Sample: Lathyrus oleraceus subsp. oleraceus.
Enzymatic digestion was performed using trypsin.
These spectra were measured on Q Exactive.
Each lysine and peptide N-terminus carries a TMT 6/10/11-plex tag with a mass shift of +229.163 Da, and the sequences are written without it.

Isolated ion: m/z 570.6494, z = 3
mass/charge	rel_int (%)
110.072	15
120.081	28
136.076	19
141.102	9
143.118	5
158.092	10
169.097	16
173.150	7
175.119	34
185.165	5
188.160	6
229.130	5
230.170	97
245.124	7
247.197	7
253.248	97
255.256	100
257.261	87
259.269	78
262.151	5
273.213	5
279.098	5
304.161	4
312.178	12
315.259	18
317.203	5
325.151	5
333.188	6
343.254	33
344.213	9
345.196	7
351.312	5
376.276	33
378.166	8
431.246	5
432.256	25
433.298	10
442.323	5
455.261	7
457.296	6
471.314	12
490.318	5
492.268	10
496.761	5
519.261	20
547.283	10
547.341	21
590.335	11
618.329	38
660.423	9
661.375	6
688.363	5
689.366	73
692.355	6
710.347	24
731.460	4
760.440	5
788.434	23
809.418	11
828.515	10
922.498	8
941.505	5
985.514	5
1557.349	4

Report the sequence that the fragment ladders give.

Since the precursor at m/z 570.6494 has charge 3+, its neutral mass is 1708.926 Da.

y ions: C-terminus first, starting mass water plus a proton (19.018):
y1 175.119: +156.101 = R
y2 262.151: +87.032 = S
y3 333.188: +71.037 = A
y4 432.256: +99.068 = V
y5 547.283: +115.027 = D
y6 710.347: +163.064 = Y
y7 809.418: +99.071 = V
y8 922.498: +113.080 = L/I
Last y -> MH+ (whole peptide): 787.44 = residues not identified by this step

b series from the N-terminal end, starting value H+ (1.007):
b1 345.196: +344.189 = D with the terminal +229.16
b3 519.261: +174.065 = perhaps A + C, or S + S (order unknown)
b4 618.329: +99.068 = V
b5 689.366: +71.037 = A
b6 788.434: +99.068 = V

Combined: D[174.065]VAVLVYDVASR. These steps give only the mass of each gap. L is written for L/I.

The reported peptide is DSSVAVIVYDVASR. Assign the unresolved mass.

SS accounts for the 174.065 gap (calc. 174.064).
The whole peptide comes to 1708.920 Da, against 1708.926 measured.

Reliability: near certain, 99%
Peak annotations: y1 at 175.12; y2 at 262.15; y3 at 333.19; y4 at 432.26; y5 at 547.28; y6 at 710.35; y7 at 809.42; y8 at 922.50; b1 at 345.20; b3 at 519.26; b4 at 618.33; b5 at 689.37; b6 at 788.43; y1-NH3 at 158.09; y2-NH3 at 245.12; a1 at 317.20; a4 at 590.34; a5 at 661.38; a6 at 760.44; VYD internal at 378.17; immonium Y at 136.08; tag ion at 230.17